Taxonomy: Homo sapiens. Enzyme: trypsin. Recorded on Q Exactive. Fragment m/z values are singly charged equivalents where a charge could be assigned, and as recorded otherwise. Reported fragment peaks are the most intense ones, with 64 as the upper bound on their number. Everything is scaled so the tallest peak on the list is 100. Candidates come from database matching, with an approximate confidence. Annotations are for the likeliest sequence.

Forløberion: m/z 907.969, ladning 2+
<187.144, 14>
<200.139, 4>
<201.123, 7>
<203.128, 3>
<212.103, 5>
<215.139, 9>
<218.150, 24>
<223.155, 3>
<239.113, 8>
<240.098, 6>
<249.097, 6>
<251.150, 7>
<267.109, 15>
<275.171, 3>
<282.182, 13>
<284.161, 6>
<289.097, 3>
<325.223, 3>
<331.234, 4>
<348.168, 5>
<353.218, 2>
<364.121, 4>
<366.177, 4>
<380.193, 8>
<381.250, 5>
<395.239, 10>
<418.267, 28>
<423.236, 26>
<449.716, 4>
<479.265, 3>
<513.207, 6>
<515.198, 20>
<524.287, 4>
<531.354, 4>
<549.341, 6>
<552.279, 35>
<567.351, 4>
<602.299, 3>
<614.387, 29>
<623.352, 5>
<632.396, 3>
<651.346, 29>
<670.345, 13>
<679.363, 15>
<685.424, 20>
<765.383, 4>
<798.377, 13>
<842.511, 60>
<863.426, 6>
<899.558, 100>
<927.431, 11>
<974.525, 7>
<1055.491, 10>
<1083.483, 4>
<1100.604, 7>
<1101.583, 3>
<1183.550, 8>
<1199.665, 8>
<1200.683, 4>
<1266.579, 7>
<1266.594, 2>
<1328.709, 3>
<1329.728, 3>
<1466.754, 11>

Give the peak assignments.
218.150: y2 | 331.234: y3 | 418.267: y4 | 531.354: y5 | 632.396: y6 | 765.383: y13²⁺ | 423.236: b4 | 552.279: b5 | 651.346: b6 | 798.377: b7 | 927.431: b8 | 1055.491: b9 | 1183.550: b10 | 200.139: y2-H2O | 201.123: y2-NH3 | 614.387: y6-H2O | 1199.665: y11-CH4SO | 1328.709: y12-CH4SO | 863.426: b8-CH4SO | 1266.579: b11-H2O | 395.239: a4 | 524.287: a5 | 623.352: a6 | 348.168: HEV-H2O internal | 366.177: HEV internal | 380.193: IHE internal | 479.265: IHEV internal

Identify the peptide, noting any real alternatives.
{"TAIHEVM(ox)EQQTISIAK": "99%"}